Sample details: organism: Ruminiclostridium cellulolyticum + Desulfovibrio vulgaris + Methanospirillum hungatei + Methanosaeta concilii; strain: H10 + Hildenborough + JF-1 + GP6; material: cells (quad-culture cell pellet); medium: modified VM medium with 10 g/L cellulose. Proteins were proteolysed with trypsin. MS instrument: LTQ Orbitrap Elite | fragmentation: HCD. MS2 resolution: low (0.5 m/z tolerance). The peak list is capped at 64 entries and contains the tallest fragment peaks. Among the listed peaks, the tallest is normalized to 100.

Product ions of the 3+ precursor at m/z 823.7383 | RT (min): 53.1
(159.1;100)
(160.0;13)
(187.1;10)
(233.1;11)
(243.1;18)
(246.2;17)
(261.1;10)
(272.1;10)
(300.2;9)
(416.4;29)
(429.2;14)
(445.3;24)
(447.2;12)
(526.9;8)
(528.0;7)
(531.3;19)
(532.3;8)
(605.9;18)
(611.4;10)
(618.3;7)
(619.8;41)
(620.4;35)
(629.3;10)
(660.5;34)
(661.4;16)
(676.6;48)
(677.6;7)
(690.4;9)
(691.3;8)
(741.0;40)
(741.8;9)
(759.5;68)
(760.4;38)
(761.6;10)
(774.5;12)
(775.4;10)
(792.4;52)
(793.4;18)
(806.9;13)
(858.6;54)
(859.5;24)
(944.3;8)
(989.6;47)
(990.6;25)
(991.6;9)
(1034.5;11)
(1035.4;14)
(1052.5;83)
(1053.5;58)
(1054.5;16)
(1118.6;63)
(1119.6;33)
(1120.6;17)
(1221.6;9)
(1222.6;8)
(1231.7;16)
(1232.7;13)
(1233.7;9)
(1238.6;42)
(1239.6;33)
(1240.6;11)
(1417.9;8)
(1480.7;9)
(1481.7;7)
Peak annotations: y2 (246.2); y4 (416.4); y5 (531.3); y6 (660.5); y7 (759.5); y8 (858.6); y9 (989.6); y10 (1118.6); y11 (1231.7); y12 (1417.9); b7 (629.3); b8 (792.4); b9(2+) (445.3); b10 (1052.5); b10(2+) (526.9); b11 (1238.6); b11(2+) (619.8); b12(2+) (676.6); b13 (1480.7); b13(2+) (741.0); b10-18 (1034.5); b10-17 (1035.4); b11-17 (1221.6); W immonium (159.1); y5 isotope (532.3); y6 isotope (661.4); y7 isotope (760.4); b8 isotope (793.4); y8 isotope (859.5); y9 isotope (990.6); b10 isotope (1053.5); y10 isotope (1119.6); b11-17 isotope (1222.6); y11 isotope (1232.7); b11 isotope (1239.6); b13 isotope (1481.7)
Best hit: TPGATSNYPYWIEMVVEDGIVK, 98%
Modifications: none
Formula: C113H169N25O35S
Calculated monoisotopic mass: 2468.1934 Da
Explained intensity: 77%
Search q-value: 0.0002
Source protein: Ig-like, group 2 (Ccel_3406, B8I1Q9)
Organism: Ruminiclostridium cellulolyticum
Measured neutral mass: 2468.193 Da